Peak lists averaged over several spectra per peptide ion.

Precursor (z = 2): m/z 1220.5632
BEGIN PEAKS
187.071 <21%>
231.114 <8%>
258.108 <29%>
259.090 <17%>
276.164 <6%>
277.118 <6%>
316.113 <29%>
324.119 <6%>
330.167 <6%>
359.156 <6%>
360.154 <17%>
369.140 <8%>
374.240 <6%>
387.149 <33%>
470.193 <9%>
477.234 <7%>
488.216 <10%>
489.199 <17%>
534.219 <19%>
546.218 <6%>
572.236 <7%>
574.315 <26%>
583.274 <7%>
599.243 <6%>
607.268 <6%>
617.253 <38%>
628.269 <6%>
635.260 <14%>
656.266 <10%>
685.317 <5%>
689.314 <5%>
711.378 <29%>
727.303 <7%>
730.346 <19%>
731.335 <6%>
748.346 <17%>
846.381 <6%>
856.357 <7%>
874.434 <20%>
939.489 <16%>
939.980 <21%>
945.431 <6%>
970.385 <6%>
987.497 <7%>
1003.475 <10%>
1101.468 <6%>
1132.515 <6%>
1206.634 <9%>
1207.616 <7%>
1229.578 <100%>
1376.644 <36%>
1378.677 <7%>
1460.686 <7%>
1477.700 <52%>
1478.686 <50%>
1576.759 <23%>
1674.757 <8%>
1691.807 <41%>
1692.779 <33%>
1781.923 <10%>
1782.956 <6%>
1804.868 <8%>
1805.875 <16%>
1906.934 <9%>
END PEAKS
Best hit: AGEEFTIDVTF[+0.9840]PEEYHAENLK - confident
PTMs: deamidation on F11
Molecular formula: C110H158N24O39
Monoisotopic mass: 2439.1118 Da
Matched intensity: 63%
Backbone bonds with an ion: 14 of 20
From protein: Trigger factor (tig, P0A850)
Order not fixed by the main ion series: A1-E3, D8-V9, A17-E18, N19-K21
Peaks accounted for:
int GE: 187.071
b3: 258.108
int EE: 259.090
int EF: 277.118
int GEE: 316.113
int TID: 330.167
a4: 359.156
b4-H2O: 369.140
y3: 374.240
b4: 387.149
int FTID: 477.234
b5: 534.219
y5: 574.315
a6: 607.268
b6-H2O: 617.253
b6: 635.260
int PEEYH: 656.266
y11^2: 689.314
y6: 711.378
int PEEYHA: 727.303
b7-H2O: 730.346
y12-NH3^2: 731.335
b7: 748.346
y7: 874.434
y16-NH3^2: 945.431
y8: 1003.475
y9: 1132.515
y10: 1229.578
y12-H2O: 1460.686
y12: 1478.686
y14-H2O: 1674.757
y14: 1692.779
y15: 1805.875
y16: 1906.934

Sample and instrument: The sample comes from Escherichia coli. Precursors were fragmented using HCD.